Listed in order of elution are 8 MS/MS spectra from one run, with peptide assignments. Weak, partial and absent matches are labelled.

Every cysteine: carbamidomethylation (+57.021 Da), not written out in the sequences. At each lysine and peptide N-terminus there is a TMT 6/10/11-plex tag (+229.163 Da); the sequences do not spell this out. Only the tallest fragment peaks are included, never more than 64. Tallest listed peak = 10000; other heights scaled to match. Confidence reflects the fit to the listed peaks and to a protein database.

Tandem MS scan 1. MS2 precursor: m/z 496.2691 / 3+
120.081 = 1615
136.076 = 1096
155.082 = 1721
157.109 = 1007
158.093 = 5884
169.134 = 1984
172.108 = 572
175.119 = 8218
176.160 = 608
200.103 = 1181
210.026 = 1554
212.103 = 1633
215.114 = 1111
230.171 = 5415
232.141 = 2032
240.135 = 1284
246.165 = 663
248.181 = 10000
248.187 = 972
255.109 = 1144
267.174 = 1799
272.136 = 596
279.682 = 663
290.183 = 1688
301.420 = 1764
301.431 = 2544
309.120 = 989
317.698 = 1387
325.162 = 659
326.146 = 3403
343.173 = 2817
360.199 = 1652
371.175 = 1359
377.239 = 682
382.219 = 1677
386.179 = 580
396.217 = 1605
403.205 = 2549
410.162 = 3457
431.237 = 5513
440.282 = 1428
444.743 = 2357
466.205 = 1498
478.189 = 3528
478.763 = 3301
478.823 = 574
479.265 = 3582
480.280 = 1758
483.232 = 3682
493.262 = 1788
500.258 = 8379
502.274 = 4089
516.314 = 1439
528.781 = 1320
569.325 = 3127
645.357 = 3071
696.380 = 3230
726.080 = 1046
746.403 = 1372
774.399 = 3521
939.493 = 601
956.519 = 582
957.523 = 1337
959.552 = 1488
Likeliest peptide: FREEPVPGGNR (0.99)
Modifications: only the fixed ones
Intensity explained: 42%
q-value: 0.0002
Observed mass: 1485.785 Da
Fragment annotation: 120.081 = Imm-F, 157.109 = y1-H2O, 158.093 = y1-NH3, 175.119 = y1, 212.103 = PGG internal, 230.171 = intact tag, 267.174 = b2++, 272.136 = y2-NH3, 326.146 = PGGN internal, 377.239 = b1, 386.179 = y4-NH3, 396.217 = b4++, 403.205 = y4, 444.743 = b5++, 483.232 = y5-NH3, 500.258 = y5, 516.314 = b2-NH3, 645.357 = b3-NH3, 696.380 = y7, 774.399 = b4-NH3

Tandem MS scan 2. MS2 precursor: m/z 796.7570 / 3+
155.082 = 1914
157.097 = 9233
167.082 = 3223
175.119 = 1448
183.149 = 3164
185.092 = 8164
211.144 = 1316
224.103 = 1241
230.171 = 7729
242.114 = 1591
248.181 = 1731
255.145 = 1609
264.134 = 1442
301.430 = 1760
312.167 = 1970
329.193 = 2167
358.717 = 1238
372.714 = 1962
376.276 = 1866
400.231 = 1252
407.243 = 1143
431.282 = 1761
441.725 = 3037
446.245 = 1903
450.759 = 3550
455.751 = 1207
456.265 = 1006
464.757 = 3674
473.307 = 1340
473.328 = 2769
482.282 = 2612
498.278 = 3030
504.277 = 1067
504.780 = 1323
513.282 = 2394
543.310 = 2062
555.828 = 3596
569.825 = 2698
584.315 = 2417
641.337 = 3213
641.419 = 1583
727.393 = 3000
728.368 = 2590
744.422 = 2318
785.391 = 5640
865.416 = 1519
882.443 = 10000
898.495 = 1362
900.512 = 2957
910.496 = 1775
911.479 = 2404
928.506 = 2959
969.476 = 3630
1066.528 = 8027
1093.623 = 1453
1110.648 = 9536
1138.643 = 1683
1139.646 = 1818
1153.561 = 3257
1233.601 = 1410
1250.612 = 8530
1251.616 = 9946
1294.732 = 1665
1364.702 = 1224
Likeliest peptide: SRSPSPSPLPSPSPGSGPSAGPR (0.99)
Modifications: only the fixed ones
Intensity explained: 80%
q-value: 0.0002
Observed mass: 2387.249 Da
Fragment annotation: 155.082 = PG internal, 157.097 = SP-CO internal, 167.082 = SP-H2O internal, 175.119 = y1, 183.149 = PL-CO internal, 185.092 = SP internal, 211.144 = PL internal, 224.103 = SPG-H2O internal, 230.171 = intact tag, 242.114 = SPG internal, 255.145 = y2-NH3, 312.167 = y3-NH3, 329.193 = y3, 372.714 = b5++, 400.231 = y4, 441.725 = y10++, 455.751 = b7-H2O++, 464.757 = b7++, 473.307 = b2, 504.277 = b8-H2O++, 504.780 = b8-H2O++ M+1, 513.282 = b8++, 543.310 = b3-NH3, 569.825 = b9++, 584.315 = y6, 641.337 = y7, 727.393 = b5-NH3, 728.368 = y8, 744.422 = b5, 785.391 = y9, 865.416 = y10-NH3, 882.443 = y10, 900.512 = a7, 910.496 = b7-H2O, 911.479 = b7-NH3, 928.506 = b7, 969.476 = y11, 1066.528 = y12, 1110.648 = a9, 1138.643 = b9, 1139.646 = b9 M+1, 1153.561 = y13, 1250.612 = y14, 1251.616 = y14 M+1

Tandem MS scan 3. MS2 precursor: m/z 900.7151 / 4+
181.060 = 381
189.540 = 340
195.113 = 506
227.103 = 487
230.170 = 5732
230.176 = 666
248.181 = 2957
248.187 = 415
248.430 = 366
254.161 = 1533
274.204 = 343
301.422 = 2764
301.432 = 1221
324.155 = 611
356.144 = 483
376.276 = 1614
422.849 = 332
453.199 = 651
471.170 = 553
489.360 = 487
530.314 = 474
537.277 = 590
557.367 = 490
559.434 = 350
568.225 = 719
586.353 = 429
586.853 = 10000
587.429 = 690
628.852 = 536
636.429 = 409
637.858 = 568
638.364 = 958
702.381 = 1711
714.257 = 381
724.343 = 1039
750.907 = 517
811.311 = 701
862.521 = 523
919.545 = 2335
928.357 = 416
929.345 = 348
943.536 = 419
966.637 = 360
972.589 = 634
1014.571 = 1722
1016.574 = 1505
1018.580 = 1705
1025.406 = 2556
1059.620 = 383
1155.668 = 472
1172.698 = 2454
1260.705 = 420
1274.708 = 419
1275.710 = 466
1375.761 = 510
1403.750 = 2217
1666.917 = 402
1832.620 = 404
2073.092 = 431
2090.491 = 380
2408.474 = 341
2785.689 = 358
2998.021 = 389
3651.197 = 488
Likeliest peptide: KQQESSQEPPEEDQDVDPRGPEFLK (0.99)
Modifications: only the fixed ones
Intensity explained: 61%
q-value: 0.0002
Observed mass: 3598.831 Da
Fragment annotation: 195.113 = PP internal, 227.103 = EP internal, 230.170 = intact tag, 254.161 = PR internal, 324.155 = EPP internal, 356.144 = PEE internal, 376.276 = y1, 453.199 = EPPE internal, 471.170 = PEED internal, 489.360 = y2, 530.314 = b5++, 537.277 = PRGPE internal, 559.434 = a1, 568.225 = PPEED internal, 586.853 = y8++, 587.429 = b1, 628.852 = b7-H2O++, 636.429 = y3, 637.858 = b7++, 702.381 = b8++, 714.257 = PEEDQD internal, 750.907 = b9++, 862.521 = y5, 919.545 = y6, 972.589 = b4, 1059.620 = b5, 1155.668 = y8-NH3, 1172.698 = y8, 1274.708 = b7, 1275.710 = b7 M+1, 1375.761 = a8, 1403.750 = b8

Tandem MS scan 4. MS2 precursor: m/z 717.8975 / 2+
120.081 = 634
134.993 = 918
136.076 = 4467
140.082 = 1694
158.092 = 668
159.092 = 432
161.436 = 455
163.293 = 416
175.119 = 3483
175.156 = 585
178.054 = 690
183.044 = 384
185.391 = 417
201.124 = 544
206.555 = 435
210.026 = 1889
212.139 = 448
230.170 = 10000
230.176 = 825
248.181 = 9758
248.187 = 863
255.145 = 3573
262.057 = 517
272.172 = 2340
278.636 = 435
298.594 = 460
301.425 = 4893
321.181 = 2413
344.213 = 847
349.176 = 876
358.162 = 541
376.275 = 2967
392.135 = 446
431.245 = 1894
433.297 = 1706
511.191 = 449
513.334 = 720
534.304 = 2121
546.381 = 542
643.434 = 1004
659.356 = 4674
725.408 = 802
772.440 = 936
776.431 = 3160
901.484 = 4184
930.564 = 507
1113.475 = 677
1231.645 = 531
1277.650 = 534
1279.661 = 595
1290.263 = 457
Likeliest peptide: NSIDLEYVPR (0.99)
Modifications: only the fixed ones
Intensity explained: 50%
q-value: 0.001
Observed mass: 1433.780 Da
Fragment annotation: 136.076 = Imm-Y, 158.092 = y1-NH3, 175.119 = y1, 230.170 = intact tag, 255.145 = y2-NH3, 272.172 = y2, 344.213 = b1, 358.162 = DLE internal, 431.245 = b2, 534.304 = y4, 659.356 = b4, 772.440 = b5, 776.431 = y6, 901.484 = b6

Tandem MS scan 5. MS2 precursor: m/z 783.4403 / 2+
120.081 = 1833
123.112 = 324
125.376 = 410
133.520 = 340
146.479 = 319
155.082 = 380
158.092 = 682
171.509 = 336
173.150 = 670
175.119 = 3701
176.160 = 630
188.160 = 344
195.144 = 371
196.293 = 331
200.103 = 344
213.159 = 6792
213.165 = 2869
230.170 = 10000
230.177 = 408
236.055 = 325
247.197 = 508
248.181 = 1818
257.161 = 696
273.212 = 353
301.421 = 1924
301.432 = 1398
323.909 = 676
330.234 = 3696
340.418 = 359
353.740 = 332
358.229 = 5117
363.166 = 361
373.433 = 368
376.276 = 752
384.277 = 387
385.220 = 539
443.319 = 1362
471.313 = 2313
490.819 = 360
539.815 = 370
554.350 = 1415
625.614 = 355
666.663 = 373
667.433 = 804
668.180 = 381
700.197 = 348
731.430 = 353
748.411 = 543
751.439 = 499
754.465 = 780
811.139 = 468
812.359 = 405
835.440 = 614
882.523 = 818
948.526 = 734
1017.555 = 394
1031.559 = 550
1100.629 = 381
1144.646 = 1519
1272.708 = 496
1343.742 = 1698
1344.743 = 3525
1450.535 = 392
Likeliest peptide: QLM[Oxidation]LSQFAQVR (0.99)
Modifications: oxidation on M3
Intensity explained: 54%
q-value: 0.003
Observed mass: 1564.866 Da
Fragment annotation: 120.081 = Imm-F, 158.092 = y1-NH3, 175.119 = y1, 230.170 = intact tag, 257.161 = y2-NH3, 330.234 = a1, 358.229 = b1, 363.166 = SQF internal, 385.220 = y3-NH3, 443.319 = a2, 471.313 = b2, 554.350 = b3-CH4SO, 667.433 = b4-CH4SO, 731.430 = b4, 748.411 = y6, 751.439 = parent-CH4SO++, 754.465 = b5-CH4SO, 835.440 = y7, 882.523 = b6-CH4SO, 948.526 = y8, 1031.559 = y9-CH4SO, 1100.629 = b8-CH4SO, 1144.646 = y10-CH4SO

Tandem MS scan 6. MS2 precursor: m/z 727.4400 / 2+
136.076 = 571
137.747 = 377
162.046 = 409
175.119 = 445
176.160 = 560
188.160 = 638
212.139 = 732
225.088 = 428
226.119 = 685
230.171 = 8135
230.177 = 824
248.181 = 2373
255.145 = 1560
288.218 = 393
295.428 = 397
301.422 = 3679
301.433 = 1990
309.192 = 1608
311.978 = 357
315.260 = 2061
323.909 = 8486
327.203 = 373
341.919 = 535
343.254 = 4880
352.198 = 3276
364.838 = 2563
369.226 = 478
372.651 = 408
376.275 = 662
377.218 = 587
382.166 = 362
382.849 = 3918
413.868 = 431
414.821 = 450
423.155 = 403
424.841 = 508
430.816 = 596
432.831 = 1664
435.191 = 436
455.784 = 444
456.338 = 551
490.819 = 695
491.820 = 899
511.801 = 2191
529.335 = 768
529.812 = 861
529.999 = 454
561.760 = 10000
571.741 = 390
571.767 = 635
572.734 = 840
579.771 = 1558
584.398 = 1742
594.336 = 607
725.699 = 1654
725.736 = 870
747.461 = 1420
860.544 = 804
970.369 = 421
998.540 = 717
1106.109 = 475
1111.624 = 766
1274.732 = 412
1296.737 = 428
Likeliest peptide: LIGAYLPQPPR (0.99)
Modifications: only the fixed ones
Intensity explained: 31%
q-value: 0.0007
Observed mass: 1452.865 Da
Fragment annotation: 136.076 = Imm-Y, 175.119 = y1, 230.171 = intact tag, 255.145 = y2-NH3, 315.260 = a1, 343.254 = b1, 352.198 = y3-NH3, 369.226 = y3, 456.338 = b2, 584.398 = b4, 594.336 = y5, 747.461 = b5, 860.544 = b6, 998.540 = y9, 1111.624 = y10

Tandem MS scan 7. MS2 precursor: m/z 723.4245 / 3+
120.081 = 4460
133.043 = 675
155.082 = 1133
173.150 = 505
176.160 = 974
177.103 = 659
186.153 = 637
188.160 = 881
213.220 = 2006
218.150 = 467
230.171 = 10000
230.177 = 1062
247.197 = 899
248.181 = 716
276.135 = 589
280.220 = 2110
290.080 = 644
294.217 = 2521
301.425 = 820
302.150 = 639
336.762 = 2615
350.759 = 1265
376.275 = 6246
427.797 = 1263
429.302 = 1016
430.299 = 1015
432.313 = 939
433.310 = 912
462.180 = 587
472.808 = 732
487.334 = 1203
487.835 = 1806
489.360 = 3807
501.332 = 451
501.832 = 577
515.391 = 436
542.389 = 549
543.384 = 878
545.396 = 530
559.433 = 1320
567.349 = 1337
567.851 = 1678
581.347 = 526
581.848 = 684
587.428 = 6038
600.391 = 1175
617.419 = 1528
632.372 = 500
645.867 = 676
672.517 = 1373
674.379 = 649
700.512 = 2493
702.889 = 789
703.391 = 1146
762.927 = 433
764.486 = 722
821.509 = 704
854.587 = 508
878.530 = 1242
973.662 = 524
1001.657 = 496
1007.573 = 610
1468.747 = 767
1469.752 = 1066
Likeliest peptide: KIPGFCEGGFQIK (0.99)
Modifications: only the fixed ones
Intensity explained: 67%
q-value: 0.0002
Observed mass: 2167.252 Da
Fragment annotation: 120.081 = Imm-F, 133.043 = Imm-C(cam), 155.082 = PG internal, 230.171 = intact tag, 276.135 = FQ internal, 290.080 = CE internal, 294.217 = b1++, 302.150 = PGF internal, 350.759 = b2++, 376.275 = y1, 427.797 = b4++, 462.180 = PGFC internal, 489.360 = y2, 501.332 = b5++, 559.433 = a1, 581.347 = b6++, 581.848 = b6++ M+1, 587.428 = b1, 600.391 = y3-NH3, 617.419 = y3, 645.867 = b7++, 672.517 = a2, 674.379 = b8++, 700.512 = b2, 702.889 = b9++, 703.391 = b9++ M+1, 764.486 = y4, 821.509 = y5, 854.587 = b4, 878.530 = y6, 973.662 = a5, 1001.657 = b5, 1007.573 = y7, 1468.747 = y11, 1469.752 = y11 M+1

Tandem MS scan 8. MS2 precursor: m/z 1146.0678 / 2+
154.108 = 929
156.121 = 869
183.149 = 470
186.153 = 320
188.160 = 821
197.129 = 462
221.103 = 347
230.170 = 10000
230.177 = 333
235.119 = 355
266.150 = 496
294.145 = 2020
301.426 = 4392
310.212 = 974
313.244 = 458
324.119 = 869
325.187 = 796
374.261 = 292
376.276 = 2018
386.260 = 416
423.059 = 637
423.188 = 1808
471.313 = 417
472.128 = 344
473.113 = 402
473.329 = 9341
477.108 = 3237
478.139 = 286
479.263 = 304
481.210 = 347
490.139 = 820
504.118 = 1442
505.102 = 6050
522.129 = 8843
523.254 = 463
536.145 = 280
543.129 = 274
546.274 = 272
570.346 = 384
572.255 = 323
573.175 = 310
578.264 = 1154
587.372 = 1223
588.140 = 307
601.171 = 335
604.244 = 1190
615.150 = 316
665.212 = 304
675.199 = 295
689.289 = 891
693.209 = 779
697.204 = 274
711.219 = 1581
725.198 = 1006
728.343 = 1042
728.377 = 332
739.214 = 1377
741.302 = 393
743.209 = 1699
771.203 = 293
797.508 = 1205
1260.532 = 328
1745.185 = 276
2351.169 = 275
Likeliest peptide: no confident match
Observed mass: 2290.121 Da

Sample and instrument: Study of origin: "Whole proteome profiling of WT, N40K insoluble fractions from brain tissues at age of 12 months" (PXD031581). Sample from Mus musculus. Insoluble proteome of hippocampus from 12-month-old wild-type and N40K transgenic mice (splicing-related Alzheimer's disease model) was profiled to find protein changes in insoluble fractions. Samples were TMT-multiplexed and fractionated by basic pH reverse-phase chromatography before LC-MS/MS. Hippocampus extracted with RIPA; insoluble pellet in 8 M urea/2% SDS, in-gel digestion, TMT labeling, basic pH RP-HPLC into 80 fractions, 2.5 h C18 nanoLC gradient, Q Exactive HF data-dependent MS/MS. Sample details: run type: fraction series; material: hippocampus; time: 12 months of age; extract: RIPA-insoluble fraction (8 M urea, 2% SDS); tmt mix: wild type and N40K transgenic; fraction: 35. The sample was digested using trypsin. The spectra come from Q Exactive HF, and fragmentation was by HCD.